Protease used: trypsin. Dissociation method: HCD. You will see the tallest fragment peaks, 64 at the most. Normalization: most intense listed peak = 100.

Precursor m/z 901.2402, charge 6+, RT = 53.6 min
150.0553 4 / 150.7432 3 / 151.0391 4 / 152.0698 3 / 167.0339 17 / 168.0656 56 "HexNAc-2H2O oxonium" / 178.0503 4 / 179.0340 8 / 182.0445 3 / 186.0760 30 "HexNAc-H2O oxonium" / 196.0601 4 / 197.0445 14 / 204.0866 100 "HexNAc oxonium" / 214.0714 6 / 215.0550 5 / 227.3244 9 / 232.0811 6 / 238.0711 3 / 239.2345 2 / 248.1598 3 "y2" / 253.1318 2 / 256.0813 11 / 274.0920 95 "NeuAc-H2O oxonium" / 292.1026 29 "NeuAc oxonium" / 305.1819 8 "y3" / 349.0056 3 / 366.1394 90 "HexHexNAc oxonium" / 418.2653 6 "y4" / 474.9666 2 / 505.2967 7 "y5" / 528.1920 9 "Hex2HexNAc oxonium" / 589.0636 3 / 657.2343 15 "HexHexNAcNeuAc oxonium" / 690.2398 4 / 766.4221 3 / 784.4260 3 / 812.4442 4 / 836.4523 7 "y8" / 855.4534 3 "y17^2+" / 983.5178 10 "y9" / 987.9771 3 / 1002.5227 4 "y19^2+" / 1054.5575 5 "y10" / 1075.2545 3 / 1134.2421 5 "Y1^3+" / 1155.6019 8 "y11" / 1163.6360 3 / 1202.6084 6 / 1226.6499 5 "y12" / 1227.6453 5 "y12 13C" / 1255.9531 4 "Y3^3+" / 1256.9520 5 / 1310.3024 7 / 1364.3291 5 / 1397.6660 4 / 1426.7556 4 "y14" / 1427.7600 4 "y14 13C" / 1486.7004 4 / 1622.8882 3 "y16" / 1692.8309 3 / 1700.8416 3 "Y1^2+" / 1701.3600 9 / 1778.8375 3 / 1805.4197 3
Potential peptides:
1. QLAHQSN[Glycan:HexNAc4Hex5NeuAc2]STNIFFSPVSIATAFAM[Oxidation]LSLGTK - 0.90
PTMs: an N-glycan of composition HexNAc4Hex5NeuAc2 on N7 and oxidation on M24 | Formula: C227H361N43O105S | Monoisotopic mass: 5401.3951 Da | Backbone bonds with an ion: 13 of 29 | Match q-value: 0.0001 | Measured neutral mass: 5401.398 Da